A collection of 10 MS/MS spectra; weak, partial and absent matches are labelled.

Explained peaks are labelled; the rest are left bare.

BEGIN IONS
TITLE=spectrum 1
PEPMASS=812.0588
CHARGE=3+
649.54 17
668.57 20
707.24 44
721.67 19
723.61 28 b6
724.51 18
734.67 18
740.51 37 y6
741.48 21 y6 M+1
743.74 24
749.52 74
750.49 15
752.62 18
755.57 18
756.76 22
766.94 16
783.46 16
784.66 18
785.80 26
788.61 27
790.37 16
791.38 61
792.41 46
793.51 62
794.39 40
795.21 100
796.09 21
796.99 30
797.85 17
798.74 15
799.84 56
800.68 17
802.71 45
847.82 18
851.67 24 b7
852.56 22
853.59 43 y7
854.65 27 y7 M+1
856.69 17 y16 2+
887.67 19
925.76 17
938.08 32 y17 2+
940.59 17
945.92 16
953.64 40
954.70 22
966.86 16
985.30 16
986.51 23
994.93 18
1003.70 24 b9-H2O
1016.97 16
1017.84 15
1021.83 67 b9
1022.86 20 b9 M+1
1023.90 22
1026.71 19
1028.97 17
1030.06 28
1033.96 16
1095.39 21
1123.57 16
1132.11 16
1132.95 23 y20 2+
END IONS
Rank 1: GIPYEYQAVGFAN(+0.98)GLLDDEFSK - 0.60

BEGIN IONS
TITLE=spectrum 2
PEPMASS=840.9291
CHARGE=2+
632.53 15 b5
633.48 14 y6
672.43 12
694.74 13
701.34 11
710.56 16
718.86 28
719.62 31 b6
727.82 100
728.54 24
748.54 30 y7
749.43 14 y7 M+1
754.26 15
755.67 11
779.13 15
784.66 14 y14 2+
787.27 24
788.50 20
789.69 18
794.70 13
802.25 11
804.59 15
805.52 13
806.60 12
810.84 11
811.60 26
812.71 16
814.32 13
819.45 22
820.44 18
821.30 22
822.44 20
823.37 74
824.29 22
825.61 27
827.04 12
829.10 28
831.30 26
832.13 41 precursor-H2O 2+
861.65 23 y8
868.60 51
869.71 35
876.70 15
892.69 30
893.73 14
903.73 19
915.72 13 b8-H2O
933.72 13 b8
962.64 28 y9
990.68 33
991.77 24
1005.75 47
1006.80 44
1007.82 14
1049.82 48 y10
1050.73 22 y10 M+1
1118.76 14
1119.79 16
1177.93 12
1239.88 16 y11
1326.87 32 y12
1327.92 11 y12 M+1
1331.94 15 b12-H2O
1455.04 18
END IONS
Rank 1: LIQSW(+3.99)STLDDSVANK - 0.90
Precursor mass error: +4.2 ppm | Source protein: 6-phosphogluconolactonase (SELMODRAFT_132594, D8T5U3) | Order not fixed by the main ion series: I2-Q3, D10-K15

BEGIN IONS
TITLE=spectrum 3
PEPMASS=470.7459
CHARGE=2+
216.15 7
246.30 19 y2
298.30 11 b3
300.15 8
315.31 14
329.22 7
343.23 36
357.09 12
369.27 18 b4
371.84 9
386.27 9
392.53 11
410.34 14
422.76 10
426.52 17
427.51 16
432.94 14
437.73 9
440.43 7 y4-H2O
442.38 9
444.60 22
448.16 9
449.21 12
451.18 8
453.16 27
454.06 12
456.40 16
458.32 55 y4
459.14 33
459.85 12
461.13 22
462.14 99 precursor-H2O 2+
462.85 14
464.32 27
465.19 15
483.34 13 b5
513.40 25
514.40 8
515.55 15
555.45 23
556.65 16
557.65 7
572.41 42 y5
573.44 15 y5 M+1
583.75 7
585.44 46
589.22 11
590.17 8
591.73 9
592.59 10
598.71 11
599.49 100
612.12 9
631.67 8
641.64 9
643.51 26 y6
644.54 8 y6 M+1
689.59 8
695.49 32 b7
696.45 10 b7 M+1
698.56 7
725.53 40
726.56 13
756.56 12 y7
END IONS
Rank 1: SPLANPDAR - 0.85
Precursor mass error: -0.2 ppm | Order not fixed by the main ion series: S1-P2, P6-D7, A8-R9

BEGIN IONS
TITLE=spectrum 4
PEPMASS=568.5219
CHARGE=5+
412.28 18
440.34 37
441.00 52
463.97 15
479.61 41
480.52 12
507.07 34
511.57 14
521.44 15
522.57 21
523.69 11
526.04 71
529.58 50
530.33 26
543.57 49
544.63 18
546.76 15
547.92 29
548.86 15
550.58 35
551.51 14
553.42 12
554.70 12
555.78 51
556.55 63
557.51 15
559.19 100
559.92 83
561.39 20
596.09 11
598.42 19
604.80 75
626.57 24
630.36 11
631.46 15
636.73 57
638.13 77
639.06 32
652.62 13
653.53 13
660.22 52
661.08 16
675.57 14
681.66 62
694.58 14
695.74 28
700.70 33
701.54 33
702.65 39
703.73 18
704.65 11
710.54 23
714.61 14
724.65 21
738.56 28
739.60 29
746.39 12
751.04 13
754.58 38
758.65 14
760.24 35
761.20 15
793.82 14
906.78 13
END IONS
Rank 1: unknown

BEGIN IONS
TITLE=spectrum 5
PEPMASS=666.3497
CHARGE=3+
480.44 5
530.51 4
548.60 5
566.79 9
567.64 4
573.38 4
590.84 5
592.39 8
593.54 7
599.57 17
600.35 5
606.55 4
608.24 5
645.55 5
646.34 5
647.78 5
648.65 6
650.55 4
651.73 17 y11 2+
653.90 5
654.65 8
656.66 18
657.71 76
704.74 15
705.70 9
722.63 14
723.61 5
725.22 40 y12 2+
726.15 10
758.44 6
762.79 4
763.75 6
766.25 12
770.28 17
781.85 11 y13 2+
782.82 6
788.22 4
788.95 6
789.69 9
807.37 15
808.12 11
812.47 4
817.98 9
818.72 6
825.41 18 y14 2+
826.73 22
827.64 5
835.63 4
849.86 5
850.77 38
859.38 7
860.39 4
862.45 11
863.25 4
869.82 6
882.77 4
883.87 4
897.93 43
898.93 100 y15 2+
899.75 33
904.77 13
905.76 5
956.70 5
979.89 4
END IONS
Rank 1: TVFSIFSDVVQ(+0.98)RPTM(+15.99)PR - 0.50; or TVFSIFSDVVQRPTM(+15.99)PR at M+1 - 0.35
Source protein: Uncharacterized protein (SELMODRAFT_425857, D8SUI6)

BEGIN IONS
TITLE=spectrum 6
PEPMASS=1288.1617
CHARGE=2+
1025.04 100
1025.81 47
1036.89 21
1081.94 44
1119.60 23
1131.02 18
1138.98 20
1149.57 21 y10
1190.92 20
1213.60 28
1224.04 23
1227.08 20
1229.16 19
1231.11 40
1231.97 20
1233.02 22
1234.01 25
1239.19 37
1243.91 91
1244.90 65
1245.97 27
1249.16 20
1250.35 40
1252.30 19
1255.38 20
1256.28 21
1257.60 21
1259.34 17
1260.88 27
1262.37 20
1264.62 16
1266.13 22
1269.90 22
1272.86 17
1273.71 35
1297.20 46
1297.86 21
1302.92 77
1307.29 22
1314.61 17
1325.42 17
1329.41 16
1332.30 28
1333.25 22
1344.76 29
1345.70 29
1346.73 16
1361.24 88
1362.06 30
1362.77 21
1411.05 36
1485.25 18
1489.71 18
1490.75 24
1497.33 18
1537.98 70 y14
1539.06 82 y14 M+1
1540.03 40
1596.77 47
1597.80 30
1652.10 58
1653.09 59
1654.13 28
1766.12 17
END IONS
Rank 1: VTVLLPWLNPSGM(+15.99)TTDIANIDMR at M+2 - 0.35; or VTVLLPWLN(+0.98)PSGM(+15.99)TTDIANIDMR at M+1 - 0.05

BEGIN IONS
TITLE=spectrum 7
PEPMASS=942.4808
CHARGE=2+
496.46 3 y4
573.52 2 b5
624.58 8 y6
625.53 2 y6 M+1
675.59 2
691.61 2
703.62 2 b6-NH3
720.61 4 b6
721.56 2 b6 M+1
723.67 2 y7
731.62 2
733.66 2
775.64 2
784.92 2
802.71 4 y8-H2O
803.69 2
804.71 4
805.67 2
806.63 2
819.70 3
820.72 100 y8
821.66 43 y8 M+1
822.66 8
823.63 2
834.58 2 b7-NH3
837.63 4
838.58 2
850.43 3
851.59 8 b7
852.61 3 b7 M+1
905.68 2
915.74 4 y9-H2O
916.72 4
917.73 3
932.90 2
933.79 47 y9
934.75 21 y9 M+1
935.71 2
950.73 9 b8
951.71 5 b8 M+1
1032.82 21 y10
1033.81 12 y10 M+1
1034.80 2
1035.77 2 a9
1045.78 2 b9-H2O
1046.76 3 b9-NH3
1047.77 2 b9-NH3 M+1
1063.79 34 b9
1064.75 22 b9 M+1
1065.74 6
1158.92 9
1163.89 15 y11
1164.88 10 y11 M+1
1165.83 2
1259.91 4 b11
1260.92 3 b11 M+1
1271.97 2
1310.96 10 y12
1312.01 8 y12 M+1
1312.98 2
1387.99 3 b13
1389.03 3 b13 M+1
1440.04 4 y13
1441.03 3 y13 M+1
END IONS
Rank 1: LAMQEFMVLPVGASSFR at M+1 - 0.90; or LAMQ(+0.98)EFMVLPVGASSFR - 0.10
Order not fixed by the main ion series: L1-Q4, G12-A13, S14-R17

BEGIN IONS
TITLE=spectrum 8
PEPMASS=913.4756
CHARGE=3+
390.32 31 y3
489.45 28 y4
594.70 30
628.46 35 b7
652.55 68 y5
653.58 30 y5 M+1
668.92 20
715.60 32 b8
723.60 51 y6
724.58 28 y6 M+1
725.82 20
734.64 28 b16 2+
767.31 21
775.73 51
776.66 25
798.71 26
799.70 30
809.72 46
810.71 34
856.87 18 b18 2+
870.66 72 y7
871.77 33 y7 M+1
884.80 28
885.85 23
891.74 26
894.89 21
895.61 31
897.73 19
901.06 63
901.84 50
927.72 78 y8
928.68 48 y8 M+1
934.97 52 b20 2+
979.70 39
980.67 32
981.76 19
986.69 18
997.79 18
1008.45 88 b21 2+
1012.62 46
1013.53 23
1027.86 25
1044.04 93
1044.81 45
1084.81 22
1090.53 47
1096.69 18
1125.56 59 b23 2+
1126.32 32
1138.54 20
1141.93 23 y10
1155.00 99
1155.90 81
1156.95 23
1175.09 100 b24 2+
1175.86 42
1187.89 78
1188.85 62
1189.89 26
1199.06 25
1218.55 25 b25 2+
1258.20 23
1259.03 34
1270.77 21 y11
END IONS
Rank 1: LGAATTLSPAEAASLLEDVGFAYVSQR at M+1 - 0.90
Order not fixed by the main ion series: L1-L7, P9-L16, Q26-R27

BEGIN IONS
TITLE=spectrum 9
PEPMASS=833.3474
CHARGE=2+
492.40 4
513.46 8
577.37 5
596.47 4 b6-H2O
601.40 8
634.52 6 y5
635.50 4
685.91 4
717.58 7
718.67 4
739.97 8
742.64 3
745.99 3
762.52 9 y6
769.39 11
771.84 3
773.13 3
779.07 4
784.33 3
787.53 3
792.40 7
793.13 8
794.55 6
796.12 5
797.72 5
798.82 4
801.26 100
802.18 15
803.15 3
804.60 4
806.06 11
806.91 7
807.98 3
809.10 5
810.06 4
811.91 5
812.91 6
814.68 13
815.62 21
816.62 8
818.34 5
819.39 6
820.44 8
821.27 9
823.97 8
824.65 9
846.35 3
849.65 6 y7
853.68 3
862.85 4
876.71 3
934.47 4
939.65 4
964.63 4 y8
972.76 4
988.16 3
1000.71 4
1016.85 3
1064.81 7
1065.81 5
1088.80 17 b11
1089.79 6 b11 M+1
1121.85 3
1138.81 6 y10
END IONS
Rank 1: EGPENSSDSQGTDWR at M+1 - 0.98
Order not fixed by the main ion series: E1-N5, T12-R15

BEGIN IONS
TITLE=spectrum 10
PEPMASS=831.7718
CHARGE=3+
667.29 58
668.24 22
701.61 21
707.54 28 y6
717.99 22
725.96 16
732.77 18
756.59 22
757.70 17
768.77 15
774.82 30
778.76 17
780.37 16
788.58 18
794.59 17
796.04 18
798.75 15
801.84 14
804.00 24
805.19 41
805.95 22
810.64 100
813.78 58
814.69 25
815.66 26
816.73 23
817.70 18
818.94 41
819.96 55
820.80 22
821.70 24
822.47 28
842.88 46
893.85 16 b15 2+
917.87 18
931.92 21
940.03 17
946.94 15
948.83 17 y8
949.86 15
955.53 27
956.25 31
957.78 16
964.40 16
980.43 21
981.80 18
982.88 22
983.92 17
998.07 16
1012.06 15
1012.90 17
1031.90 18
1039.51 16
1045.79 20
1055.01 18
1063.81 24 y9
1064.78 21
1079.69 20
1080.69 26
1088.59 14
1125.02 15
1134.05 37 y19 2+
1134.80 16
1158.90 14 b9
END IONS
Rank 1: IIDKIWM(+15.99)ELGTLDQISESEKK at M+1 - 0.98
Source protein: UTP--glucose-1-phosphate uridylyltransferase (SELMODRAFT_174313, D8RTW0) | Order not fixed by the main ion series: D3-L9, G10-L12, Q14-I15, S16-K21

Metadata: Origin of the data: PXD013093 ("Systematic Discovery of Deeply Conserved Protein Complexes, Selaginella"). The biological source of the sample is Selaginella moellendorffii. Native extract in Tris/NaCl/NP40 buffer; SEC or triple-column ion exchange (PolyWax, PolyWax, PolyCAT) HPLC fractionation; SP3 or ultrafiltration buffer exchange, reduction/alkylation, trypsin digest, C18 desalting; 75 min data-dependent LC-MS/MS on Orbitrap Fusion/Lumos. Cleavage enzyme: trypsin. Recorded on Orbitrap Fusion Lumos. Fragments were measured at unit resolution, so match them within 0.5 m/z.